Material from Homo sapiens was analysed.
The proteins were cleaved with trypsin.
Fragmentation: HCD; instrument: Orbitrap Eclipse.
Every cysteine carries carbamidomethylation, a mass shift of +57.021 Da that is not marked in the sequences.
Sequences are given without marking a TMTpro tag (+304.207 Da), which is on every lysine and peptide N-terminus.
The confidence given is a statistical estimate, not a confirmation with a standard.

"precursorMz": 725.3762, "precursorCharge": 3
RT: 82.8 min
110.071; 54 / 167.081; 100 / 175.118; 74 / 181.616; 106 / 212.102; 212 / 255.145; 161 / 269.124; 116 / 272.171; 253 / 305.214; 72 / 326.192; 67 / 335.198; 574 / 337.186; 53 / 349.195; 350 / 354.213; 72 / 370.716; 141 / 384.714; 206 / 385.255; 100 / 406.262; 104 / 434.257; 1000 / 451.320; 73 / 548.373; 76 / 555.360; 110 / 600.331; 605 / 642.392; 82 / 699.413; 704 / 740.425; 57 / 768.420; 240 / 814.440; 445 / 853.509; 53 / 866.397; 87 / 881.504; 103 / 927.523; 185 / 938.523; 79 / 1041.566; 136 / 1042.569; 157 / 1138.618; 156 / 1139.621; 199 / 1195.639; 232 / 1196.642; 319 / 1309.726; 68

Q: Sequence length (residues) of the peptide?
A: 18 residues long.

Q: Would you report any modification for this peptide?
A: Reportable modification: yes; phosphorylation on S3.

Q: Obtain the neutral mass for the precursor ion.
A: 2173.107 Da = 3 × (m/z − 1.00728).

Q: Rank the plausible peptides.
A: EPS(ph)PALGPNLDGSGLLPR (very strong)

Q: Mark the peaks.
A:
* 175.118 = y1
* 272.171 = y2
* 385.255 = y3
* 555.360 = y5
* 642.392 = y6
* 699.413 = y7
* 814.440 = y8
* 927.523 = y9
* 1041.566 = y10
* 1138.618 = y11
* 1195.639 = y12
* 434.257 = b1
* 866.397 = b5
* 255.145 = y2-NH3
* 600.331 = b3-H3PO4
* 768.420 = b5-H3PO4
* 881.504 = b6-H3PO4
* 938.523 = b7-H3PO4
* 406.262 = a1
* 212.102 = int(PN)
* 269.124 = int(GPN)
* 305.214 = cleaved tag
* 1042.569 = y10 13C
* 1139.621 = y11 13C
* 1196.642 = y12 13C